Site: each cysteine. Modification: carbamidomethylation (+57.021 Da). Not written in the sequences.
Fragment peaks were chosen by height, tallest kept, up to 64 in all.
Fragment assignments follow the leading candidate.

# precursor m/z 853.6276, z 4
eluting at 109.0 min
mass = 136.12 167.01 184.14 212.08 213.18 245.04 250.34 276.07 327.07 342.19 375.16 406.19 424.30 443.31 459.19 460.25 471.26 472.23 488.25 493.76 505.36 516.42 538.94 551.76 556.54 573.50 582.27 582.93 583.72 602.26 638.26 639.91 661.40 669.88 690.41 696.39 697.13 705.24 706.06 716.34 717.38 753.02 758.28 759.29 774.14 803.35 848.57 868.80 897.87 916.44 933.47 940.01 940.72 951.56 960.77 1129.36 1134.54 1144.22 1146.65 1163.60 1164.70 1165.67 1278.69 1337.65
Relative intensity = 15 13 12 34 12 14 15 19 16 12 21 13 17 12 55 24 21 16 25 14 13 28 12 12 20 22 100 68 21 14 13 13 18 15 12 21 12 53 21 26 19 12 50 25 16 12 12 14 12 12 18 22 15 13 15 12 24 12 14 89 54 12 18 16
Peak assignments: {"Y immonium": 136.12, "b(4)-H3PO4": 424.30, "y(3)": 459.19, "y(8)^2 or b(4)-NH3": 505.36, "b(9)-H3PO4^2": 516.42, "y(10)^2": 582.27, "y(11)^2": 639.91, "y(5)": 661.40, "y(12)^2": 696.39, "b(6)-H3PO4": 705.24, "b(6)-H3PO4+i": 706.06, "y(13)^2": 753.02, "y(6)": 758.28, "y(6)+i": 759.29, "b(6)": 803.35, "b(8)-H3PO4": 916.44, "y(16)^2": 940.01, "b(9)": 1129.36, "y(10)": 1163.60, "y(10)+i": 1164.70, "y(11) or b(22)-H3PO4^2": 1278.69}
Assignment: ART(ph)LS(ph)NPNDFQEPNYLLDPGNHPSDHFR
Certainty: confident, 99%
Other contenders: none close
Theoretical neutral mass: 3410.4507 Da | Measured neutral mass: 3410.481 Da | Order not fixed by the main ion series: A1-N6, P7-D9, F10-E12, P13-Y15, P19-H22, S24-D25, H26-R28

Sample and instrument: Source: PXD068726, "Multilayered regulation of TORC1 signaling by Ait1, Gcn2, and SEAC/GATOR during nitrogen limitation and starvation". Source organism: Saccharomyces cerevisiae. Proteolytic enzyme: trypsin. Data were collected on Orbitrap Fusion Lumos. Low-resolution MS/MS; allow 0.5 m/z on fragment masses.